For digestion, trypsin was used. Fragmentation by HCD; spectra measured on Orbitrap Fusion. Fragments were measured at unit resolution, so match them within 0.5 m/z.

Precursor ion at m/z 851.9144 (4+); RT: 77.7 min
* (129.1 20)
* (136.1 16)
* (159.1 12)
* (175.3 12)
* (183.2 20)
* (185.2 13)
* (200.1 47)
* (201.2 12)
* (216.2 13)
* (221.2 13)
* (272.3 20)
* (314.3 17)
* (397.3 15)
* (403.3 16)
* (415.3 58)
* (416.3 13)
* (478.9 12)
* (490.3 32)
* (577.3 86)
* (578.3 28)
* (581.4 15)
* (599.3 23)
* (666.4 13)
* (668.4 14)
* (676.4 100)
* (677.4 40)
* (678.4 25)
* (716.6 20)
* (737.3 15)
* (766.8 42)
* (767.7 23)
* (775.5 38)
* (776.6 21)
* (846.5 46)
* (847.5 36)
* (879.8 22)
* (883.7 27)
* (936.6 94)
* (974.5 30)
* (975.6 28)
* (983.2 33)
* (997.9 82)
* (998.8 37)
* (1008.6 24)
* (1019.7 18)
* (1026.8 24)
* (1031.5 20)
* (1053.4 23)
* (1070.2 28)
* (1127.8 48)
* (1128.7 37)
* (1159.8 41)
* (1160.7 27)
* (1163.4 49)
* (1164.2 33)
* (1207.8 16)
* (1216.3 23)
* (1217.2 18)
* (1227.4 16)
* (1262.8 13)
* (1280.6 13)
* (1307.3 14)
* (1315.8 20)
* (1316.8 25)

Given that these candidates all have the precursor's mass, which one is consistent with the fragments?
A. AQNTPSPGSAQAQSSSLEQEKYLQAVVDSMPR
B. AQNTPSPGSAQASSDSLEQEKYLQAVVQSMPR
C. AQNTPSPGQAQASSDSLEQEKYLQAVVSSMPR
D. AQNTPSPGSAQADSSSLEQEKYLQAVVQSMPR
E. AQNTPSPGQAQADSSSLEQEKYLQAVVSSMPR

E, which is AQNTPSPGQAQADSSSLEQEKYLQAVVSSMPR.

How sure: almost certain, 99%
Peak labels: 136.1 = immonium Y, 175.3 = y1, 183.2 = b2-NH3, 200.1 = b2, 272.3 = y2, 314.3 = b3, 397.3 = b4-H2O, 403.3 = y3, 415.3 = b4, 416.3 = b4 isotope, 490.3 = y4, 577.3 = y5, 578.3 = y5 isotope, 581.4 = b6-H2O, 599.3 = b6, 668.4 = a7, 676.4 = y6, 677.4 = y6 isotope, 775.5 = y7, 776.6 = y7 isotope, 846.5 = y8, 936.6 = y26+++, 974.5 = y9, 983.2 = y17++, 997.9 = y28+++, 1026.8 = y18++, 1031.5 = y29+++, 1070.2 = y19++, 1127.8 = y20++, 1159.8 = b22++, 1163.4 = y21++, 1216.3 = b23++, 1227.4 = y22++, 1262.8 = y23++, 1315.8 = b25++